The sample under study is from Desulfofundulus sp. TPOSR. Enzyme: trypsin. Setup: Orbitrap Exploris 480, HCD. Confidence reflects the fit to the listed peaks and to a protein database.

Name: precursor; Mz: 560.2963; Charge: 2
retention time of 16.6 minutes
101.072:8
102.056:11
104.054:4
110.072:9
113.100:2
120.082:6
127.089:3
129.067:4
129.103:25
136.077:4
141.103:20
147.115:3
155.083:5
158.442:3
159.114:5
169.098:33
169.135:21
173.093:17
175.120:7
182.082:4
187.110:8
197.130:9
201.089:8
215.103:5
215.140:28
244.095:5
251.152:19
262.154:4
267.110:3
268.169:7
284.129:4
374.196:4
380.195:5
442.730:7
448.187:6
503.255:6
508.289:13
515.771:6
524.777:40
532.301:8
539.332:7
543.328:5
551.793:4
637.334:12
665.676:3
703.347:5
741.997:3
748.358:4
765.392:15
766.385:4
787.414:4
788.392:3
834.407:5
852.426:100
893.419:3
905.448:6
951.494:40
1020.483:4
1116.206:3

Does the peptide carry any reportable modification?
No reportable modification.

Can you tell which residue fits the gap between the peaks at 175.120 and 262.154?
The difference is 87.034, which corresponds to serine (S), residue mass 87.032.

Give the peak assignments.
101.072,Imm-Q
102.056,Imm-E
120.082,Imm-F
141.103,a(2)+
159.114,internal-VS-CO
169.098,b(2)+
169.135,internal-PV-CO
175.120,y(1)+
187.110,internal-VS
197.130,internal-PV
262.154,y(2)+
268.169,b(3)+
374.196,y(6)-H2O++
508.289,y(4)+
515.771,y(9)-H2O++
524.777,y(9)++
637.334,y(5)+
765.392,y(6)+
834.407,y(7)-H2O+
852.426,y(7)+
951.494,y(8)+

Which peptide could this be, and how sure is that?
APVSQEFVSR
Confidence: very high

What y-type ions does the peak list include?
y1, y2, y4, y5, y6, y7, y8 and y9.

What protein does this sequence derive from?
UPF0042 nucleotide-binding protein (SAMN02745219_00585, A0A1M6C3S6, Desulfofundulus thermosubterraneus), residues 214 to 223.

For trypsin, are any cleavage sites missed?
Missed sites: 0.